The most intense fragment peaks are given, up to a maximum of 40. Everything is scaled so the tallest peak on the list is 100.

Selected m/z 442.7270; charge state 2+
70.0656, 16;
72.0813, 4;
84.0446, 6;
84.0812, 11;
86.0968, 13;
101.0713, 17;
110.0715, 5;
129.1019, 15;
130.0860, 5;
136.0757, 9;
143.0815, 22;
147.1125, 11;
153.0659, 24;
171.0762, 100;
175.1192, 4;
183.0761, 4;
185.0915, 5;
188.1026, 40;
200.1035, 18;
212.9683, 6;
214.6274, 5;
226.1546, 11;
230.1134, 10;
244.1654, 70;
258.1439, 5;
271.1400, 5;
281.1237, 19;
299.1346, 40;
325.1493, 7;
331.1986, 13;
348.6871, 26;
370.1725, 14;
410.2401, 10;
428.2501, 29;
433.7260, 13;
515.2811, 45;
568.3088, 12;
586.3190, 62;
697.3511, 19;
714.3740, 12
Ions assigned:
- y1 +K, 147.1125
- y2 +P, 244.1654
- y3 +S, 331.1986
- y4 +P, 428.2501
- y4^2+, 214.6274
- y5 +S, 515.2811
- y5^2+, 258.1439
- b4, 370.1725
- y1-H2O, 129.1019
- y1-NH3, 130.0860
- y2-H2O, 226.1546
- y4-H2O, 410.2401
- a2, 188.1026
- precursor-H2O^2+, 433.7260
- imm(P), 70.0656
- imm(Q-NH3), 84.0446
- imm(K-NH3), 84.0812
- imm(Q), 101.0713
What it could be:
* SQPGSPSPK: almost certain, 98%
PTMs: none | Elemental formula: C37H61N11O14 | Calculated monoisotopic mass: 883.4399 Da | Precursor error: -0.6 ppm | Explained intensity: 44% | Cleavages seen: 5 of 8 | Source protein: Chromodomain-helicase-DNA-binding protein 4 (CHD4, F1N3F6) | Protein's organism: Bos taurus | Precursor neutral mass: 883.439 Da | Peptide ends: one end was not made by the enzyme | Order taken from the database: S1-G4

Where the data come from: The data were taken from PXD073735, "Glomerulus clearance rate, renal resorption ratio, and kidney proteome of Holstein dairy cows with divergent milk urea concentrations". Material from Bos taurus was analysed. Sample details: strain: German Holstein; material: kidney cortex and medulla; medium: total mixed ration, 15% crude protein. Protease used: trypsin. Measured on Q Exactive HF.